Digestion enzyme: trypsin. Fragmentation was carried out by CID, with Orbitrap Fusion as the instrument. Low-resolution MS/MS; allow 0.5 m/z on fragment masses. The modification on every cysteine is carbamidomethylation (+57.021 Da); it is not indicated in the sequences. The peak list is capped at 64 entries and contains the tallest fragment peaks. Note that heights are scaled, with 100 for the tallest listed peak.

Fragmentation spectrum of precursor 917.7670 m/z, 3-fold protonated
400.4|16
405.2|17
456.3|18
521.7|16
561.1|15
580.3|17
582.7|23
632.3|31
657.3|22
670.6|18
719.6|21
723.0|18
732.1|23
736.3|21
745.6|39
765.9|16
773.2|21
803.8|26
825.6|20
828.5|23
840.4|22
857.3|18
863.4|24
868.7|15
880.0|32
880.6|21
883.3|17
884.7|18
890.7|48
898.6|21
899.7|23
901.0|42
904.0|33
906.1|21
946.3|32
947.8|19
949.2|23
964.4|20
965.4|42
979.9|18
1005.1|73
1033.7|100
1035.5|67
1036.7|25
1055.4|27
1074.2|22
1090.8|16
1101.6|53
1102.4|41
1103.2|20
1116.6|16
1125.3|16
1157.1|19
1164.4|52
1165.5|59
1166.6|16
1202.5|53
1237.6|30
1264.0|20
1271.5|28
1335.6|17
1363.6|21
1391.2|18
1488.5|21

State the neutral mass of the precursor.
Result 2750.279 Da; calc: (m/z − 1.00728) × 3.

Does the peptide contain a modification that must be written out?
The answer is no.

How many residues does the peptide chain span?
It contains 25 residues.

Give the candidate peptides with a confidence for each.
DYAAEHGLSEESQAVEAGFKEQAER
Probability correct: 99%

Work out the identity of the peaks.
632.3 [y5+], 723.0 [y13-H2O++], 732.1 [y13++], 840.4 [y15++ or b8-NH3+], 857.3 [b8+], 964.4 [y8+], 1035.5 [y9+], 1036.7 [y9+ 13C], 1055.4 [b10-H2O+], 1101.6 [y20++], 1125.3 [b21++], 1164.4 [y10+], 1202.5 [b11+], 1237.6 [y23++], 1271.5 [b12-H2O+], 1488.5 [b14+]